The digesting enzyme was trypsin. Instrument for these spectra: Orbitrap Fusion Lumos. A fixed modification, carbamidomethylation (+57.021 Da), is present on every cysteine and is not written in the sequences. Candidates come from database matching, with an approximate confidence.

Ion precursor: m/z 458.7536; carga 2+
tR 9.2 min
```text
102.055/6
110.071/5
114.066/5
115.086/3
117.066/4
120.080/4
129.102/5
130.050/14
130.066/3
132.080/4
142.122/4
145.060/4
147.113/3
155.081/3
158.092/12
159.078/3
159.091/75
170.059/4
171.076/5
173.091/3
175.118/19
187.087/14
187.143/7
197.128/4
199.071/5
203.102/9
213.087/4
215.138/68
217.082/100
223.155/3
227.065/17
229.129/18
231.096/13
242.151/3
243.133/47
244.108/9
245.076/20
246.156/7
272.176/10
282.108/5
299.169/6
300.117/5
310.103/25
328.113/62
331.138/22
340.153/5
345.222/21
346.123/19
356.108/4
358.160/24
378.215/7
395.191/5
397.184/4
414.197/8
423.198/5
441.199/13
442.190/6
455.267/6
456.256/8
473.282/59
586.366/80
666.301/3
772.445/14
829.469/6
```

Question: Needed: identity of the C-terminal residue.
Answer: Arginine, symbol R.

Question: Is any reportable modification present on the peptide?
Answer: No modification to report.

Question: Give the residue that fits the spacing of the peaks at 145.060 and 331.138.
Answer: Difference 186.078, in line with tryptophan (W) (residue mass 186.079).

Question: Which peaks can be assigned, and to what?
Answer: {"117.07": "a2", "145.06": "b2", "158.09": "y1-NH3", "159.09": "immonium W", "175.12": "y1", "299.17": "internal IQG", "331.14": "b3", "345.22": "y3", "378.22": "y6-NH3²⁺", "456.26": "y4-NH3", "473.28": "y4", "586.37": "y5", "772.45": "y6", "829.47": "y7"}

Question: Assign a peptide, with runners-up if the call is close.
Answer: SGWIQGLR 99%